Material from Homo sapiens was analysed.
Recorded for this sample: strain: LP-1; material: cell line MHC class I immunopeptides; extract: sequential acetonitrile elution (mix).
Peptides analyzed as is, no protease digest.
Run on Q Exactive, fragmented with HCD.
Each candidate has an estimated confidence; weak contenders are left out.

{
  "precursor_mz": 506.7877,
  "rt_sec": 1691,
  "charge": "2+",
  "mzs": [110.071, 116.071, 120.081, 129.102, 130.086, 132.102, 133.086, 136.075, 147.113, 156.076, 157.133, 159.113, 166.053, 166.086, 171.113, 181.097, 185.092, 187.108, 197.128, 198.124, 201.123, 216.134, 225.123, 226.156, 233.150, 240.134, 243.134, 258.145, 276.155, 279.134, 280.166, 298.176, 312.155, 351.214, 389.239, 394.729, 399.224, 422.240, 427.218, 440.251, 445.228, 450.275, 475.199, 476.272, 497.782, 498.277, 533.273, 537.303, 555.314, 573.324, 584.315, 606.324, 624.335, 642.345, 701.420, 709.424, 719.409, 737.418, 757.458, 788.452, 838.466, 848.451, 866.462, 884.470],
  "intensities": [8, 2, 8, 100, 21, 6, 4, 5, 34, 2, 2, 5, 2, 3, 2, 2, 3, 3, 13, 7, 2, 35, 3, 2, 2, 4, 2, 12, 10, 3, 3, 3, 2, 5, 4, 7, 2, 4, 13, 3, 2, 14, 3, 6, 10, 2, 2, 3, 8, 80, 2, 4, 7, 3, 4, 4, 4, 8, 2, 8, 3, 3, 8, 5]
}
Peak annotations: y1 +K 147.113, y2 +E 276.155, y3 +L 389.239, y4 +S 476.272, y5 +P 573.324, y6 +K 701.420, y6^2 351.214, y7 +S 788.452, y7^2 394.729, b2 +[Gln->pyro-Glu]-QL 225.123, b3 +S 312.155, b4 +K 440.251, b5 +P 537.303, b6 +S 624.335, b7 +L 737.418, b8 +E 866.462, y1-18 129.102, y1-17 130.086, y2-18 258.145, y5-18 555.314, b4-18 422.240, b6-18 606.324, b7-18 719.409, b8-18 848.451, a2 197.128, a7 709.424, a8 838.466, p-18^2 497.782, p-17^2 498.277, PS internal 185.092, SK-18 internal 198.124, LS internal 201.123, SK internal 216.134, KP internal 226.156, LE internal 243.134, PSL-18 internal 280.166, PSL internal 298.176, PSLE internal 427.218
Likeliest peptide: [Gln->pyro-Glu]-QLSKPSLEK (near certain, 99%)
Error: +0.8 ppm; Explained intensity: 82%; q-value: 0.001; Source protein: PHD finger protein 21A (PHF21A, Q96BD5); Residues: 322-330; Neutral mass: 1011.561 Da; Residues whose order the peaks leave open: Q1-L2